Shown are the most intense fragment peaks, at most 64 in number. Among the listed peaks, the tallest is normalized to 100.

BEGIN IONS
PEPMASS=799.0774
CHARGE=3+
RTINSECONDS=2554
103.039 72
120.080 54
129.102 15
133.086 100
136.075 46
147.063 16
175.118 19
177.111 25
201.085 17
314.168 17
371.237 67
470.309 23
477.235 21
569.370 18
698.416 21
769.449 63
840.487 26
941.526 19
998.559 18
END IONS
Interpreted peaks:
m/z 175.118: y1 +R
m/z 371.237: y3 +PV
m/z 470.309: y4 +V
m/z 569.370: y5 +V
m/z 698.416: y6 +E
m/z 769.449: y7 +A
m/z 840.487: y8 +A
m/z 941.526: y9 +T
m/z 998.559: y10 +G
m/z 201.085: b2 +EA
m/z 314.168: b3 +L
m/z 477.235: b4 +Y
m/z 120.080: immonium F
m/z 136.075: immonium Y
First choice: EALYLADEIFMTGTAAEVVPVR [confident, 99%]
Formula: C108H171N25O34S
Calculated monoisotopic mass: 2394.2141 Da
Bond coverage: 12 of 21
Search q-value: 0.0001
Precursor neutral mass: 2394.210 Da

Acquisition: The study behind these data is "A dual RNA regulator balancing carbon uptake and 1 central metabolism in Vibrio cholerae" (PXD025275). The sample originates from Vibrio cholerae O1 biovar El Tor str. N16961. Sample conditions: material: cell lysate immunoprecipitate; genotype: wild type with SPA-tagged vcdP over-expression plasmid; treatment: anti-FLAG pull-down; medium: LB; time: mid-log phase. Proteolysis: trypsin. MS2 spectra: HCD, acquired on Q Exactive Plus.